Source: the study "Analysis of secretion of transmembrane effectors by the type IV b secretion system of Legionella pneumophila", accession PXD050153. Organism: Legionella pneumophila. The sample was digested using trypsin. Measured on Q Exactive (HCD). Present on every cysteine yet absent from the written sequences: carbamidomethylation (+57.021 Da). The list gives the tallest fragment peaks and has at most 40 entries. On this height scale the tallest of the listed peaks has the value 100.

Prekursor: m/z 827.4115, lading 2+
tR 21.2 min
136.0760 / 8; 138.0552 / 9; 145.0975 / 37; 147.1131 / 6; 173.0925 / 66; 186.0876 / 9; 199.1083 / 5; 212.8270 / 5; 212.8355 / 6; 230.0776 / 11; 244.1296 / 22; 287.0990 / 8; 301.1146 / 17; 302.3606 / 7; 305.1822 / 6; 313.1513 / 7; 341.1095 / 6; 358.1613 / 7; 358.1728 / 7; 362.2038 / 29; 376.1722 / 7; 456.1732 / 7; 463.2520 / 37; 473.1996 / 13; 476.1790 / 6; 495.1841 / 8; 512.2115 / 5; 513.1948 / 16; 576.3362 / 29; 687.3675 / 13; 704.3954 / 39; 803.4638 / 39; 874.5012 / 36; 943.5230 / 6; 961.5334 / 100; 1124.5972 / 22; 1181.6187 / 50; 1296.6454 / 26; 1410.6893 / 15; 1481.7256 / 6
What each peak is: 147.1131 (y(1)) | 305.1822 (y(3)) | 362.2038 (y(4)) | 463.2520 (y(5)) | 576.3362 (y(6)) | 704.3954 (y(7)) | 803.4638 (y(8)) | 874.5012 (y(9)) | 961.5334 (y(10)) | 1124.5972 (y(11)) | 1181.6187 (y(12)) | 1296.6454 (y(13)) | 1410.6893 (y(14)) | 1481.7256 (y(15)) | 173.0925 (b(2)) | 244.1296 (b(3)) | 358.1728 (b(4)) | 473.1996 (b(5)) | 687.3675 (y(7)-NH3) | 943.5230 (y(10)-H2O) | 456.1732 (b(5)-NH3) | 512.2115 (b(6)-H2O) | 513.1948 (b(6)-NH3) | 145.0975 (a(2)) | 186.0876 (int AN) | 230.0776 (int ND) | 287.0990 (int NDG) | 301.1146 (int AND) | 136.0760 (imm(Y))
Possible identities:
1) TAANDGYSAVQLTGGTK - very strong
Formula: C69H112N20O27
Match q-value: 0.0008
Species: Legionella pneumophila
Neutral mass: 1652.808 Da